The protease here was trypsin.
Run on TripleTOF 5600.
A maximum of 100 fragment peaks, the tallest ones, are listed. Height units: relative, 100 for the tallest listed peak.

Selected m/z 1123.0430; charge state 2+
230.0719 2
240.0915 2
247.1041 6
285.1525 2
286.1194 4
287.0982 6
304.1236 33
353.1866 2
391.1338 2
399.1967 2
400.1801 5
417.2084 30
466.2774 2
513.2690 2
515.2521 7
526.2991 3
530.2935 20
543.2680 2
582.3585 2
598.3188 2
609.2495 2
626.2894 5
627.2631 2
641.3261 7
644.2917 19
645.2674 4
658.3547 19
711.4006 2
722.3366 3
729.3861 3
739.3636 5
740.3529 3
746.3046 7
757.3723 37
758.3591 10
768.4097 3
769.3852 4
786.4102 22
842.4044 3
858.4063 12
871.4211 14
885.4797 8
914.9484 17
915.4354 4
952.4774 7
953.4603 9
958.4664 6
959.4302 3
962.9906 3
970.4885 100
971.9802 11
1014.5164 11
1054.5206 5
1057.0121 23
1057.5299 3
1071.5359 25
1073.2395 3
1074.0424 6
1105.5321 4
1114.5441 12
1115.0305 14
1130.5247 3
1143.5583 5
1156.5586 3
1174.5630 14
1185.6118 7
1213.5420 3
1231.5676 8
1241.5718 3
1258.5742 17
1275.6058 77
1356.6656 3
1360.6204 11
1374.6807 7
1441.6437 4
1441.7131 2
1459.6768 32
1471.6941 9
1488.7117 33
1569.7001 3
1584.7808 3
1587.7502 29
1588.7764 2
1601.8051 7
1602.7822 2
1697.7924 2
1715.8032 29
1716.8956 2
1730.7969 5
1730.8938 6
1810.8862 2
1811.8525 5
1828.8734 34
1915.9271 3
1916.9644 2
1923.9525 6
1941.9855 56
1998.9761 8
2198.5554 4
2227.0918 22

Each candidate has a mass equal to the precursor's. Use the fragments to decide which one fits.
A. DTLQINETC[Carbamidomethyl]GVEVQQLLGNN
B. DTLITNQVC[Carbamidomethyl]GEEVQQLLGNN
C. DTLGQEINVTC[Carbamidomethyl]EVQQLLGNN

Choice C (DTLGQEINVTC[Carbamidomethyl]EVQQLLGNN). The b and y ions that match come to 18 for A, 18 for B and 28 for C.

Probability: 99%
Fragment matches: 247.1041 = y2, 287.0982 = y3-NH3, 304.1236 = y3, 400.1801 = y4-NH3, 417.2084 = y4, 513.2690 = y5-NH3, 515.2521 = b5, 530.2935 = y5, 626.2894 = b6-H2O, 627.2631 = b6-NH3, 641.3261 = y6-NH3, 644.2917 = b6, 658.3547 = y6, 729.3861 = a7, 739.3636 = b7-H2O, 740.3529 = b7-NH3, 757.3723 = b7, 769.3852 = y7-NH3, 786.4102 = y7, 871.4211 = b8, 885.4797 = y8, 952.4774 = b9-H2O, 953.4603 = b9-NH3, 970.4885 = b9, 1014.5164 = y9, 1054.5206 = b10-NH3, 1071.5359 = b10, 1114.5441 = precursor-NH3(2+), 1156.5586 = y10-H2O, 1174.5630 = y10, 1213.5420 = b11-H2O, 1231.5676 = b11, 1258.5742 = y11-NH3, 1275.6058 = y11, 1356.6656 = y12-H2O, 1360.6204 = b12, 1374.6807 = y12, 1441.6437 = b13-H2O, 1459.6768 = b13, 1471.6941 = y13-NH3, 1488.7117 = y13, 1569.7001 = b14-H2O, 1584.7808 = y14-NH3, 1587.7502 = b14, 1601.8051 = y14, 1697.7924 = b15-H2O, 1715.8032 = b15, 1810.8862 = b16-H2O, 1811.8525 = b16-NH3, 1828.8734 = b16, 1915.9271 = y17, 1923.9525 = b17-H2O, 1941.9855 = b17, 1998.9761 = b18